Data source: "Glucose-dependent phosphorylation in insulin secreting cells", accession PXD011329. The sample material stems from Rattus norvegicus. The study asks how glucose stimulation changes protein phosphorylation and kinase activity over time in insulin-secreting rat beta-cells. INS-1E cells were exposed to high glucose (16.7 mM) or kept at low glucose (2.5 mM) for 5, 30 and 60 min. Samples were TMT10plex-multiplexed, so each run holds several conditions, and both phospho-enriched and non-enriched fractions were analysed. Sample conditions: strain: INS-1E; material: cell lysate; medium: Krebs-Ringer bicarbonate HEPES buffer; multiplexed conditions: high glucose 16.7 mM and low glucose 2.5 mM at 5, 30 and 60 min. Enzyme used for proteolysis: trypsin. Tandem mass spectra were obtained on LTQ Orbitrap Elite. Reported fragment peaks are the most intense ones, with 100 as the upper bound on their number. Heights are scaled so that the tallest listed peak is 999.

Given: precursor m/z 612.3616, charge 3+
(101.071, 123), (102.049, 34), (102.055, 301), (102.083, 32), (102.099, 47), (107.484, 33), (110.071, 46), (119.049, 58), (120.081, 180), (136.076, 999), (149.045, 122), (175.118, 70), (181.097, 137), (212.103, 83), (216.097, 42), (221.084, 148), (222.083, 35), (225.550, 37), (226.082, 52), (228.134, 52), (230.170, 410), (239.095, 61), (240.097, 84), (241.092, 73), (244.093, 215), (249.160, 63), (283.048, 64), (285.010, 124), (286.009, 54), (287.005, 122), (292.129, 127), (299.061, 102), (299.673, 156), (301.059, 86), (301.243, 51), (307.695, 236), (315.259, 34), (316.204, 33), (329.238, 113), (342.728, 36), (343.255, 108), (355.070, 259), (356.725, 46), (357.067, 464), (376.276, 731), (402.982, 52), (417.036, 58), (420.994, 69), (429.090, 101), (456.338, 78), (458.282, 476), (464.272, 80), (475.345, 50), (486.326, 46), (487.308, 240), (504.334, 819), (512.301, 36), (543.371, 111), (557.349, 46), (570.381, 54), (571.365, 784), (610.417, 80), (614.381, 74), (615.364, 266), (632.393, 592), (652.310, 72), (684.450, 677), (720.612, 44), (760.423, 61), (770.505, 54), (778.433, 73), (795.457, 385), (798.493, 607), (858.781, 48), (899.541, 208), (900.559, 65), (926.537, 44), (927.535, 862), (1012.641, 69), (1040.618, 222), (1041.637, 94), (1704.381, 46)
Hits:
1. (tmt)-VEILNELYQQK(tmt) | 99%
Formula: C78[13C]8H141N17[15N]2O24 | Backbone bonds with an ion: 10 of 10 | Protein's organism: Rattus norvegicus | Measured neutral mass: 1834.063 Da
Peak labels:
101.071 imm(Q)
102.055 imm(E)
136.076 imm(Y)
216.097 internal-NE-CO
226.082 internal-NE-H2O
228.134 internal-LN
230.170 tag ion
244.093 internal-NE
292.129 internal-YQ
301.243 a1
329.238 b1
376.276 y1
458.282 b2
486.326 y2-H2O
487.308 y2-NH3
504.334 y2
543.371 a3
571.365 b3
614.381 y3-H2O
615.364 y3-NH3
632.393 y3
684.450 b4
778.433 y4-NH3
795.457 y4
798.493 b5
899.541 a6
927.535 b6
1040.618 b7